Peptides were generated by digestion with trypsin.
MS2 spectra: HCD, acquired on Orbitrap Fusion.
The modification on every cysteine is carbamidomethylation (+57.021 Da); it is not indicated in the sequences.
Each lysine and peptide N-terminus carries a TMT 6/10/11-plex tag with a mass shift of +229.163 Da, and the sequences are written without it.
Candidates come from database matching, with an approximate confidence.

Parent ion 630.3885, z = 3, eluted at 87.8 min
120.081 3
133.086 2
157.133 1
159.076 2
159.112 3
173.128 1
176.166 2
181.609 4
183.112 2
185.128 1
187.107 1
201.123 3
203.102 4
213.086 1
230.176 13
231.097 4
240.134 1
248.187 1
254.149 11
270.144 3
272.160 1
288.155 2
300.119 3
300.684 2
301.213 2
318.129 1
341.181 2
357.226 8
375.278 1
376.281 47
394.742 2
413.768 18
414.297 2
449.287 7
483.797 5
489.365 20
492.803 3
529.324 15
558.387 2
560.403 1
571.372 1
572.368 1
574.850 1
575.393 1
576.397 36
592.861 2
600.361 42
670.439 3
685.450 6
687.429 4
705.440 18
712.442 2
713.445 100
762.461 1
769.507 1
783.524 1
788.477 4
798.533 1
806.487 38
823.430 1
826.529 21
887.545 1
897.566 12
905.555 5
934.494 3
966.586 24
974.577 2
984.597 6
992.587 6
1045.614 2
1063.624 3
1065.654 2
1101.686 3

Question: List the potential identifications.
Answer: ALDAIIASVTESLK
Match probability: 99%
Alternatives: -

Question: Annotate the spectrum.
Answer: int AI-CO 157.133; int AS 159.076; int SV-CO 159.112; int VT-CO 173.128; int VT-H2O 183.112; int AI 185.128; int SV 187.107; int VT 201.123; int TE-CO 203.102; int TE-H2O 213.086; int TE 231.097; int IAS-H2O 254.149; int SVT-H2O 270.144; int IAS 272.160; int SVT 288.155; int TES-H2O 300.119; b1 301.213; int TES 318.129; y1 376.281; y5-H2O^2+ 394.742; b2 414.297; y2 489.365; b3 529.324; y3-H2O 558.387; a4 572.368; y3 576.397; b4 600.361; a5 685.450; y4-H2O 687.429; y4 705.440; b5 713.445; y5-H2O 788.477; a6 798.533; y5 806.487; b6 826.529; y6-H2O 887.545; b7 897.566; y6 905.555; b8-H2O 966.586; y7-H2O 974.577; b8 984.597; y7 992.587; y8-H2O 1045.614; y8 1063.624; b9-H2O 1065.654

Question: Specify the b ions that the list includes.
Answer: b1, b2, b3, b4, b5, b6, b7 and b8.